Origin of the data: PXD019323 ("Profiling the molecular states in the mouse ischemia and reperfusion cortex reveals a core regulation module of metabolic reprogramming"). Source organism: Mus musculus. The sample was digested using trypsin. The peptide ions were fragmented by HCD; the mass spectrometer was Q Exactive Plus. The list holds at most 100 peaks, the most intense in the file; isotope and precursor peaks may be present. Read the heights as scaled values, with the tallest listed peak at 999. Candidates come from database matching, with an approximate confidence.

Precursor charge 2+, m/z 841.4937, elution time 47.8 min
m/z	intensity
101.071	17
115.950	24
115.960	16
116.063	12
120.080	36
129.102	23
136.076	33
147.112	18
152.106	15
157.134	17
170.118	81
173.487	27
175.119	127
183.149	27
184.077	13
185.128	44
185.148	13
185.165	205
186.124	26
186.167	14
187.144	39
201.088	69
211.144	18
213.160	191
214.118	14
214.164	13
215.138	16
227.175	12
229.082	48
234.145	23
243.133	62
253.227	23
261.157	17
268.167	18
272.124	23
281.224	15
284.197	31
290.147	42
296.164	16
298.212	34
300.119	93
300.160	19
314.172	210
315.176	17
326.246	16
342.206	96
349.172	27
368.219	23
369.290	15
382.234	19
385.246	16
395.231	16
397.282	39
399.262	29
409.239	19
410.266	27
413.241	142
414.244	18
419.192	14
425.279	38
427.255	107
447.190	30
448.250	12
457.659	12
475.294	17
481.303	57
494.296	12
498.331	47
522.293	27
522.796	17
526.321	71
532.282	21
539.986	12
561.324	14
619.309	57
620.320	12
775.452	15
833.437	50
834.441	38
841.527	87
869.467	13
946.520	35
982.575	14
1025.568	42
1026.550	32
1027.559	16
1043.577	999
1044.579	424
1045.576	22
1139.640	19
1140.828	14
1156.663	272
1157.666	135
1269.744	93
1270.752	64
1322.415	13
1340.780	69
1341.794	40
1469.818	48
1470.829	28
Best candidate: VLEALLPLK(hib)SLEDR (high, 90%)
Calculated mass: 1680.9662 Da
Backbone bonds with an ion: 12 of 13
Stretches of unproven order: V1-L2
Peaks accounted for: 157.134 AL-CO internal | 175.119 y(1)+ | 183.149 LP-CO internal | 185.128 AL internal | 185.165 a(2)+ | 186.167 a(2)+ iso1 | 201.088 EA internal | 211.144 LP internal | 213.160 b(2)+ | 214.164 b(2)+ iso1 | 215.138 LE-CO internal | 227.175 LL internal | 243.133 LE internal | 290.147 y(2)+ | 296.164 LEA-H2O internal | 298.212 ALL internal | 314.172 LEA internal | 315.176 LEA internal iso1 | 342.206 b(3)+ | 385.246 a(4)+ | 395.231 b(4)-H2O+ | 413.241 b(4)+ | 414.244 b(4)+ iso1 | 419.192 y(3)+ | 425.279 PLK(hib) internal | 427.255 LEAL internal | 498.331 a(5)+ | 522.293 y(8)++ | 522.796 y(8)++ iso1 | 526.321 b(5)+ | 532.282 y(4)+ | 619.309 y(5)+ | 833.437 y(6)+ | 834.441 y(6)+ iso1 | 946.520 y(7)+ | 1025.568 y(8)-H2O+ | 1026.550 y(8)-NH3+ | 1027.559 y(8)-NH3+ iso1 | 1043.577 y(8)+ | 1044.579 y(8)+ iso1 | 1045.576 y(8)+ iso2 | 1139.640 y(9)-NH3+ | 1156.663 y(9)+ | 1157.666 y(9)+ iso1 | 1269.744 y(10)+ | 1270.752 y(10)+ iso1 | 1340.780 y(11)+ | 1341.794 y(11)+ iso1 | 1469.818 y(12)+ | 1470.829 y(12)+ iso1